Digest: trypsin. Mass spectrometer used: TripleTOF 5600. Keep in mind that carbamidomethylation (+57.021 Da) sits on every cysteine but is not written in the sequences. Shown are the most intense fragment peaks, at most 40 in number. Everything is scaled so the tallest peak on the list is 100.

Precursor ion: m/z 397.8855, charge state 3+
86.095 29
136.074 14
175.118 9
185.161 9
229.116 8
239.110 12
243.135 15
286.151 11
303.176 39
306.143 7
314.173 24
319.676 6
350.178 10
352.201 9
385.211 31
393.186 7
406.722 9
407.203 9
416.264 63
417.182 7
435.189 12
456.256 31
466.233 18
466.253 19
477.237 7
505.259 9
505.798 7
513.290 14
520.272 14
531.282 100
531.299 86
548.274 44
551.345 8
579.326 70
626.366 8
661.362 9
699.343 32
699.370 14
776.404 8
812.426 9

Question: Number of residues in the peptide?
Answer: Its length is 10 residues.

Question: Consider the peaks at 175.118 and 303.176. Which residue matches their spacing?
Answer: The observed gap, 128.058, agrees with the residue mass of glutamine (Q), 128.059.

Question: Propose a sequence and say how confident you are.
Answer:
1) LEAAYLDLQR	99%

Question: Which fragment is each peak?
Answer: L/I immonium 86.10; Y immonium 136.07; y1 175.12; b2 243.14; y2-NH3 286.15; y2 303.18; b3 314.17; b4 385.21; y3 416.26; EAAY internal 435.19; y8-H2O²⁺ 466.25; y4 531.28; b5 548.27; y5-H2O 626.37; b6 661.36

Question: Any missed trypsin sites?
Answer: None present.

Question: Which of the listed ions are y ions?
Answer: y1, y2, y3 and y4.